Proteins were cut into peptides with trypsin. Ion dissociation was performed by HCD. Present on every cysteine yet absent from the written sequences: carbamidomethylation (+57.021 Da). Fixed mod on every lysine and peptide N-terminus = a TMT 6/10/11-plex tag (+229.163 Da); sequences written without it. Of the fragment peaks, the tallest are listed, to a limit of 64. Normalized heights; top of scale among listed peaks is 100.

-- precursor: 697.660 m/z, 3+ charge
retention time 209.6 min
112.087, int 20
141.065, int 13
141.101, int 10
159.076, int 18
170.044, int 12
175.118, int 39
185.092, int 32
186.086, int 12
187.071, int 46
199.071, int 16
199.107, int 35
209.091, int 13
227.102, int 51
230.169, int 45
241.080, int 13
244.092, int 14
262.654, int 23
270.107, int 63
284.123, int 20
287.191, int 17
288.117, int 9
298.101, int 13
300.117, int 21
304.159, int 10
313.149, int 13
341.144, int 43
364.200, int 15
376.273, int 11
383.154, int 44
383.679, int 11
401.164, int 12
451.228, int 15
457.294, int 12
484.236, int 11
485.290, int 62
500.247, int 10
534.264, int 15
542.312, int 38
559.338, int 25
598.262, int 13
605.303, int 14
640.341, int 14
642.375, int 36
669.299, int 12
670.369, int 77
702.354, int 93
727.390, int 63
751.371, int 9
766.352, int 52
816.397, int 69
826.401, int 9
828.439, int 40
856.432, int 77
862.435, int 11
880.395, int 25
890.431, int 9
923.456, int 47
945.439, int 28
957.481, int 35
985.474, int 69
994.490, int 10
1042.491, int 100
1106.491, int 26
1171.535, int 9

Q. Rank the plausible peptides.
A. GPTGQGEEPENPAM(ox)FER (prob. 99%)

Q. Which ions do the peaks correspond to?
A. 112.087: immonium R-NH3; 175.118: y1; 230.169: cleaved tag; 287.191: b1; 304.159: y2; 341.144: internal PEN; 383.679: y6++; 451.228: y3; 457.294: a3; 485.290: b3; 534.264: y4-CH4SO; 542.312: b4; 598.262: y4; 605.303: y5-CH4SO; 642.375: a5; 669.299: y5; 670.369: b5; 702.354: y6-CH4SO; 727.390: b6; 766.352: y6; 816.397: y7-CH4SO; 828.439: a7; 856.432: b7; 880.395: y7; 945.439: y8-CH4SO; 957.481: a8; 985.474: b8; 1042.491: y9-CH4SO; 1106.491: y9; 1171.535: y10-CH4SO